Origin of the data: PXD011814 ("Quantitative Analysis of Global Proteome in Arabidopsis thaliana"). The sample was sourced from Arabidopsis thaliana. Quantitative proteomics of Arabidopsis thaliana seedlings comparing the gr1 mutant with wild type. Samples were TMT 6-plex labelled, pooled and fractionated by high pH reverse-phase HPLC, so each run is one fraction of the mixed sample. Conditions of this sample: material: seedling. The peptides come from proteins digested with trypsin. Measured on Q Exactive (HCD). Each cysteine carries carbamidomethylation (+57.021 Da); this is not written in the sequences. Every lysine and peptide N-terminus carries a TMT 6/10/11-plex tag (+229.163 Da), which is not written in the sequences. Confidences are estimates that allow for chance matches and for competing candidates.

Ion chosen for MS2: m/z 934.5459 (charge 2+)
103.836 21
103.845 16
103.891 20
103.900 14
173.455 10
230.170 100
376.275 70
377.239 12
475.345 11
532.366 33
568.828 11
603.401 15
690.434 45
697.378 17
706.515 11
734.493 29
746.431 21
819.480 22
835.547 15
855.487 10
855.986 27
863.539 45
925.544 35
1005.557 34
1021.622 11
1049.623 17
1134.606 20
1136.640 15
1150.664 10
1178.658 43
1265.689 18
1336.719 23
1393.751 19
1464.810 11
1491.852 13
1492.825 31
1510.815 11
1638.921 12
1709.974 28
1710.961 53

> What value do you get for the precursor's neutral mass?
1867.077 Da, where the mass equals 2 times (m/z − 1.00728).

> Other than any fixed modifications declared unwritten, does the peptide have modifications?
No.

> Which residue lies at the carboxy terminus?
Lysine, written K.

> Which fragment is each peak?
{"y(1)+ +K": 376.275, "y(2)+ +V": 475.345, "y(3)+ +G": 532.366, "y(4)+ +A": 603.401, "y(5)+ +S": 690.434, "y(6)+ +E": 819.480, "y(7)+ +W": 1005.557, "y(8)+ +E": 1134.606, "y(9)+ +K": 1491.852, "y(9)++": 746.431, "b(1)+ +F": 377.239, "b(2)+ +K": 734.493, "b(3)+ +E": 863.539, "b(4)+ +W": 1049.623, "b(5)+ +E": 1178.658, "b(6)+ +S": 1265.689, "b(7)+ +A": 1336.719, "b(8)+ +G": 1393.751, "b(8)++": 697.378, "b(9)+ +V": 1492.825, "a(3)+": 835.547, "a(4)+": 1021.622, "a(5)+": 1150.664, "p-H2O++": 925.544, "tag ion": 230.170}

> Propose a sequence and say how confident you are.
1) FKEWESAGVK (secure, 99%)

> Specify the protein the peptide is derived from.
F9L1.8 protein (FNRL, Q9XI55), residues 219 to 228.

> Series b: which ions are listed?
b1, b2, b3, b4, b5, b6, b7, b8 and b9.

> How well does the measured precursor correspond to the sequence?
The deviation from the calculated m/z of 934.5479 is -2.1 ppm.